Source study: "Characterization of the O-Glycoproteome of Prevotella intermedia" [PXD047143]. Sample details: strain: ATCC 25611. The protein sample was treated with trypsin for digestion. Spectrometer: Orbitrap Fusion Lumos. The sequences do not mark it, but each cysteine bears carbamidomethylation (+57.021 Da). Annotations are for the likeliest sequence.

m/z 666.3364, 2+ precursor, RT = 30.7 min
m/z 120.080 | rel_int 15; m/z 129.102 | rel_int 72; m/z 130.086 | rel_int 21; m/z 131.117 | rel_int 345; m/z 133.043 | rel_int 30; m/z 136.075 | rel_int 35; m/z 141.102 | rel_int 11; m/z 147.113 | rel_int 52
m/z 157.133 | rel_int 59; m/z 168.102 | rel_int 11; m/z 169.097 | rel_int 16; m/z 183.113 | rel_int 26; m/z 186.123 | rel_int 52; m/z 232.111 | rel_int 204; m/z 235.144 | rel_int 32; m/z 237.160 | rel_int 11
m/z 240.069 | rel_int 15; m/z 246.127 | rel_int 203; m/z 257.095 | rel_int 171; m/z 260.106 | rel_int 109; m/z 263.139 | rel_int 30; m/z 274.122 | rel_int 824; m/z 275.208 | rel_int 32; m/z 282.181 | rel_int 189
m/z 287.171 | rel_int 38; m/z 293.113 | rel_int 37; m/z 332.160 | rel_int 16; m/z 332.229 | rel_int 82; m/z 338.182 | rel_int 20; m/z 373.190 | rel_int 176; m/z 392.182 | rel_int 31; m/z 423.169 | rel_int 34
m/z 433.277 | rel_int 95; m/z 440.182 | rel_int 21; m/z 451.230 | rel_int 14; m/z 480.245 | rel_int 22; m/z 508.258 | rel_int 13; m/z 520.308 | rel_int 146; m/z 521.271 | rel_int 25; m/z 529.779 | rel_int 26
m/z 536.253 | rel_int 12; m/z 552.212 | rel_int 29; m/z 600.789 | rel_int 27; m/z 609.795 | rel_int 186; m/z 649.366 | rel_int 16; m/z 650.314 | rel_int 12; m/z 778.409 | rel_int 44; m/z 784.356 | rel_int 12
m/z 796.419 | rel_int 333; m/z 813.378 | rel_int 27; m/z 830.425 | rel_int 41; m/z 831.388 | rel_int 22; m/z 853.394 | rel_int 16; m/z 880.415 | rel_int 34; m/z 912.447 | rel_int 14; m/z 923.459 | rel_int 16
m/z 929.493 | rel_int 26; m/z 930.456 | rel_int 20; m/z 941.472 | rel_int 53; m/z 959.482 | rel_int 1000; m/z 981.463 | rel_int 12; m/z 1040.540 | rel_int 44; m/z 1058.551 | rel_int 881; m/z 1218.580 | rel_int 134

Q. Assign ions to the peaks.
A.
Imm-F	120.080
y1-H2O	129.102
y1-NH3	130.086
Imm-C(cam)	133.043
Imm-Y	136.075
y1	147.113
internal GK	186.123
internal CV-CO	232.111
internal VY-CO	235.144
a2	246.127
internal CV	260.106
internal VY	263.139
b2	274.122
y2	275.208
internal TGK	287.171
internal YE	293.113
y3	332.229
b3	373.190
internal VYE	392.182
internal CVY	423.169
y4	433.277
internal YEF	440.182
y8++	480.245
a4	508.258
y5	520.308
y9-NH3++	521.271
y9++	529.779
b4	536.253
internal CVYE	552.212
y10-H2O++	600.789
y10++	609.795
y6-H2O	649.366
y7-H2O	778.409
y7	796.419
y8-H2O	941.472
y8	959.482
y9-H2O	1040.540
y9	1058.551
y10	1218.580

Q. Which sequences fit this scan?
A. LCVYEFSTGKK, 0.99

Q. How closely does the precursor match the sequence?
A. The computed m/z is 666.3368; the error is therefore -0.7 ppm.

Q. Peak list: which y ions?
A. y1, y2, y3, y4, y5, y7, y8, y9 and y10.

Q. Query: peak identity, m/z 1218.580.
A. The annotation at m/z 1218.580 is y10, which stands for the last 10 residues (CVYEFSTGKK), charge 1+.

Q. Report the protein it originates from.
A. Prolyl oligopeptidase family protein (PI172_0902, A0AAD1F6W9), residues 338 to 348 (shared; other genes: 13).